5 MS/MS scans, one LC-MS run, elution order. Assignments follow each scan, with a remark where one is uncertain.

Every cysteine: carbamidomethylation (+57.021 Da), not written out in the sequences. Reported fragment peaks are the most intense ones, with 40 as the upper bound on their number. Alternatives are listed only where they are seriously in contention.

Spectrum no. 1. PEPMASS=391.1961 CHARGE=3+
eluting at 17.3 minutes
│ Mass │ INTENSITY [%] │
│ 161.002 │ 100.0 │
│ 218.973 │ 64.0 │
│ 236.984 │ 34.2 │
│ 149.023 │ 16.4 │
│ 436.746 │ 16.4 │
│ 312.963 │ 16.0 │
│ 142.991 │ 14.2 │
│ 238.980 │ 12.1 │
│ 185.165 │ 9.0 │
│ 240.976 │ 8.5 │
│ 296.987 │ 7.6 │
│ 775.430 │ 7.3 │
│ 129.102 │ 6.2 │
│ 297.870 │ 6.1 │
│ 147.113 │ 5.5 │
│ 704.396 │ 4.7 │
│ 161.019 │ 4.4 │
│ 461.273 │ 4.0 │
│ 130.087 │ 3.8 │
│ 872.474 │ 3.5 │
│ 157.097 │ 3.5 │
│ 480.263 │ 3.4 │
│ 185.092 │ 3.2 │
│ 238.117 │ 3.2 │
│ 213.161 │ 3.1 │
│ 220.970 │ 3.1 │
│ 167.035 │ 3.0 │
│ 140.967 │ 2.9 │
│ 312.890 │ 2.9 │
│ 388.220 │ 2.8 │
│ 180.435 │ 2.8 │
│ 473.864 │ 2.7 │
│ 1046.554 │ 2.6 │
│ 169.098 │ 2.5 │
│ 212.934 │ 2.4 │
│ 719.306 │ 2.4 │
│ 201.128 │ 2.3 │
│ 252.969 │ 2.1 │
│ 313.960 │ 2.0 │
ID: unknown
Neutral mass: 1170.566 Da

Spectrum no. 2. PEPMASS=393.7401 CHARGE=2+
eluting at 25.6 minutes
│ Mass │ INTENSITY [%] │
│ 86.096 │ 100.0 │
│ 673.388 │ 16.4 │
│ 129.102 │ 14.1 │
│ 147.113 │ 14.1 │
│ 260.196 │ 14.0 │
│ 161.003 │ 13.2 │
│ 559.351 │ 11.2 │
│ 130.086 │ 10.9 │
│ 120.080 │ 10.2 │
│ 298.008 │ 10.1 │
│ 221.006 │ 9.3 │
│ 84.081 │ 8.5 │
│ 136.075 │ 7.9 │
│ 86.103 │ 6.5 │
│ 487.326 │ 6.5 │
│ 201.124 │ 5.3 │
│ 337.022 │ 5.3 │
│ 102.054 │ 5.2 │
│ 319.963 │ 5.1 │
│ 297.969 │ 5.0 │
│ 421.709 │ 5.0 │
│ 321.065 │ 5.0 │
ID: not identified
Neutral mass: 785.466 Da

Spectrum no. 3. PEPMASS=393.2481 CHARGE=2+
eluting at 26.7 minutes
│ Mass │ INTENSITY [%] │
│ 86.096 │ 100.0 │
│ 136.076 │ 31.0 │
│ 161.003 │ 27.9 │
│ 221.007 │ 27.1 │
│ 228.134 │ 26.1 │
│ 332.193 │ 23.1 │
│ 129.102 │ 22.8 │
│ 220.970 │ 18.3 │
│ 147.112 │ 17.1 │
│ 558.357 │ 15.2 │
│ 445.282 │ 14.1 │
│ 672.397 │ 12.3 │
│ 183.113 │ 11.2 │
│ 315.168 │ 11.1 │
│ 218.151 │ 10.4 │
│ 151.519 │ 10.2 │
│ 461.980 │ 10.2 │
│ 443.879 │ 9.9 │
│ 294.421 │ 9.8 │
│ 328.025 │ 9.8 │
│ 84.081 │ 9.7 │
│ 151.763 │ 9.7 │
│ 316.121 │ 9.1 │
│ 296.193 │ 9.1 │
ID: LNILNAK
Certainty: 65%
Could also be: INLLNAK, 35%
I/L variants: identical fragment masses.
Neutral mass: 784.482 Da
Labelled peaks (top candidate): immonium K-NH3 (84.081), immonium L/I (86.096), y1-H2O (129.102), y1 (147.112), y2 (218.151), b2 (228.134), y3-NH3 (315.168), y3 (332.193), y4 (445.282), y5 (558.357), y6 (672.397)

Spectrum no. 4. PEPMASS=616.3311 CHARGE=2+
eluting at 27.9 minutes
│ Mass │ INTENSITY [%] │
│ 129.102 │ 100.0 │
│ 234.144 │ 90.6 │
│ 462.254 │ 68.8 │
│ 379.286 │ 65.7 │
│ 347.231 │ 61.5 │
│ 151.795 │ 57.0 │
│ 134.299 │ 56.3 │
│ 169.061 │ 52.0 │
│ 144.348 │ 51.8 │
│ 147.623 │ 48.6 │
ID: KNIIDDADISK
Certainty: 75%
Neutral mass: 1230.648 Da
Labelled peaks: y1-H2O (129.102), y2 (234.144), y3 (347.231), y4 (462.254)

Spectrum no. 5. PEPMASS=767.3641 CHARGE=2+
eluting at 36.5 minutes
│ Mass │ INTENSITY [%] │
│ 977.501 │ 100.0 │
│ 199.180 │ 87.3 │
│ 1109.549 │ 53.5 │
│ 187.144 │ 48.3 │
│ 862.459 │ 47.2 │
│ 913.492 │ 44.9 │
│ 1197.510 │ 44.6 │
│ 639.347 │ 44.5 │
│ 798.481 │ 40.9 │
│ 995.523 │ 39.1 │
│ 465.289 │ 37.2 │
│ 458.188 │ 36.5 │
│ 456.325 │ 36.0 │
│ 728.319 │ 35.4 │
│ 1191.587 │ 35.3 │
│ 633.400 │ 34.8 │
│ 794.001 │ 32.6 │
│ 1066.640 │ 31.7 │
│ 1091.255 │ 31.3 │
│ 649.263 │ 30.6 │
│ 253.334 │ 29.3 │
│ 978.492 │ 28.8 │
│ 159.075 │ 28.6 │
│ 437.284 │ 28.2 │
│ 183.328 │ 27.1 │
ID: unknown
Neutral mass: 1532.714 Da

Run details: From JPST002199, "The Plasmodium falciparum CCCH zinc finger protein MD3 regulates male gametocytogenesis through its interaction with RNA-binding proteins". BioID proximity labelling in gametocytes, streptavidin enrichment of biotinylated proteins, then LC-MS/MS proteomics. Conditions of this sample: organism: Plasmodium falciparum. The protein sample was treated with trypsin for digestion. These are HCD spectra.